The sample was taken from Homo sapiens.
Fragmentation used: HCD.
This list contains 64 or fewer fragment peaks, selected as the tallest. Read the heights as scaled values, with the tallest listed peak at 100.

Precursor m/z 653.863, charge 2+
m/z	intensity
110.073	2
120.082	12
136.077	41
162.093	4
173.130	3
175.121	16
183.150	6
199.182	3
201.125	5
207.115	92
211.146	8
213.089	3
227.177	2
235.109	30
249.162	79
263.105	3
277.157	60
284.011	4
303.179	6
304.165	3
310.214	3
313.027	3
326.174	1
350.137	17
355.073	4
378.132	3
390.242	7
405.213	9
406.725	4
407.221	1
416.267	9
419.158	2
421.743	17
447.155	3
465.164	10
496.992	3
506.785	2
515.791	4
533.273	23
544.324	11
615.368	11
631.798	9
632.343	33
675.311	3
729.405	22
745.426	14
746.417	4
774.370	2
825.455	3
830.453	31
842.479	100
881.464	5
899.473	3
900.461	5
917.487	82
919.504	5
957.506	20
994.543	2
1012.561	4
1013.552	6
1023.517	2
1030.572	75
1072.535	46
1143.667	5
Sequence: YLLSTNAQLQR
Confidence: 0.99
Competing matches: none
PTMs: none | Elemental formula: C57H95N17O18 | Intensity explained: 49% | Backbone bonds with an ion: 10 of 10 | From protein: Tektin-2 (TEKT2, Q9UIF3) | Stretches of unproven order: none
Fragment matches: 175.121 [y1 +R]; 303.179 [y2 +Q]; 416.267 [y3 +L]; 544.324 [y4 +Q]; 615.368 [y5 +A]; 729.405 [y6 +N]; 830.453 [y7 +T]; 917.487 [y8 +S]; 1030.572 [y9 +L]; 515.791 [y9^2+]; 1143.667 [y10 +L]; 277.157 [b2 +YL]; 390.242 [b3 +L]; 406.725 [y7-18^2+]; 407.221 [y7-17^2+]; 899.473 [y8-18]; 900.461 [y8-17]; 1012.561 [y9-18]; 1013.552 [y9-17]; 506.785 [y9-18^2+]; 249.162 [a2]; 173.130 [internal LS-28]; 199.182 [internal LL-28]; 201.125 [internal LS]; 227.177 [internal LL]; 136.077 [Imm-Y]